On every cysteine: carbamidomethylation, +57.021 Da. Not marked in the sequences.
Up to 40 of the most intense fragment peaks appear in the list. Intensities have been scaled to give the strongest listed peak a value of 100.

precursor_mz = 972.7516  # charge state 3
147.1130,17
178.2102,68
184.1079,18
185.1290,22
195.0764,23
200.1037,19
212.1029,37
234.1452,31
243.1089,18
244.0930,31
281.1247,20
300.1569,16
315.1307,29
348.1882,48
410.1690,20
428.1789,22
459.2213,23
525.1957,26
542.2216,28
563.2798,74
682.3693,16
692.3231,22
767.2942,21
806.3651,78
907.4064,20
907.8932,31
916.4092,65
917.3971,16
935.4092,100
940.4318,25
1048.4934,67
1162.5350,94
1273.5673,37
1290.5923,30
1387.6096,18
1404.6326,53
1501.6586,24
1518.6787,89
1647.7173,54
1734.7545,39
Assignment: (ac)-E(pyro)N(deam)LTGN(deam)STKNPSENNQNLENESQNSK
Confidence: very weak, 30%
Alternative assignments: (ac)-E(pyro)N(deam)LTGNSTKN(deam)PSENNQNLENESQNSK [very weak, 25%]; (ac)-E(pyro)N(deam)LTGNSTKNPSENNQNLENESQNSK as its M+1 isotope [very weak, 15%]; (ac)-E(pyro)NLTGN(deam)STKN(deam)PSENNQNLENESQNSK [very weak, 10%]
Precursor neutral mass: 2915.233 Da
Fragment ions (best match): y1 147.1130, int NP-28 184.1079, int NP 212.1029, y2 234.1452, int NQ 243.1089, int EN 244.0930, y3 348.1882, int NPSE 428.1789, y4-17 459.2213, int PSENN 542.2216, y5 563.2798, y6 692.3231, y7 806.3651, y16-18^2 907.4064, y16-17^2 907.8932, y16^2 916.4092, y8-18 917.3971, y8 935.4092, y9 1048.4934, y10 1162.5350, y11-17 1273.5673, y11 1290.5923, y12-17 1387.6096, y12 1404.6326, y13-17 1501.6586, y13 1518.6787, y14 1647.7173, y15 1734.7545

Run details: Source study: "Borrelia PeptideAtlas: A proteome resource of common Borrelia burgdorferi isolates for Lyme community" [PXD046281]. Species of origin: Borreliella burgdorferi. Conditions of this sample: run type: fraction series; strain: B31-5A4; extract: total proteome, high pH reversed-phase fractionation; fraction: fraction 4.